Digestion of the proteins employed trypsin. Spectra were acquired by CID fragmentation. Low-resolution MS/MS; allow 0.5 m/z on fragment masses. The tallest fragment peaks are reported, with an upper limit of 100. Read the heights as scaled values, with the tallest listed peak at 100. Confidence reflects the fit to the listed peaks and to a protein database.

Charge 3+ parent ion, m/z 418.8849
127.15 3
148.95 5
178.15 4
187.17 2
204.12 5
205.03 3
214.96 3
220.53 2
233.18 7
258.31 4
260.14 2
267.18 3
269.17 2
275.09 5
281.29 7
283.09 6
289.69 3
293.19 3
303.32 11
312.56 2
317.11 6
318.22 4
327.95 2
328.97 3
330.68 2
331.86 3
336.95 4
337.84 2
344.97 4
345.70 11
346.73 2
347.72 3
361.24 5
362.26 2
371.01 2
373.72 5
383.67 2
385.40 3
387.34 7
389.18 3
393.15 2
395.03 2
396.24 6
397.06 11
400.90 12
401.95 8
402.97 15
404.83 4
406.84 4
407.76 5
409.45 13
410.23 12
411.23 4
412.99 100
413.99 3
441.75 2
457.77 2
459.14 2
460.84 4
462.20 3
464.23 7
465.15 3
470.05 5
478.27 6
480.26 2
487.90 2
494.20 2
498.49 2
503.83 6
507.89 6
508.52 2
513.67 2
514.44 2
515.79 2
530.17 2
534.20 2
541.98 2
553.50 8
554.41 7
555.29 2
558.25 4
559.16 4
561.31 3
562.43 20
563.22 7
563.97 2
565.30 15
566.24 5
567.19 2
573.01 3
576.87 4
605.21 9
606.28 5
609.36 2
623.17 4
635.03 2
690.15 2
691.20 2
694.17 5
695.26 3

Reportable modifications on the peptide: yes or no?
Negative.

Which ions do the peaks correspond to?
{"204.12": "y2 +GK", "317.11": "y3 +L", "464.23": "y4 +F", "565.30": "y5 +T", "562.43": "y10²⁺", "260.14": "b2 +MK", "389.18": "b3 +E", "561.31": "b5 +TA", "345.70": "b6²⁺ +E", "553.50": "y10-H2O²⁺", "412.99": "precursor-H2O³⁺", "465.15": "y4 iso1", "566.24": "y5 iso1"}

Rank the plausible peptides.
- MKETAETFLGK	secure

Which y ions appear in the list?
y2, y3, y4, y5 and y10.

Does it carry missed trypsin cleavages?
1 left uncut: after K2.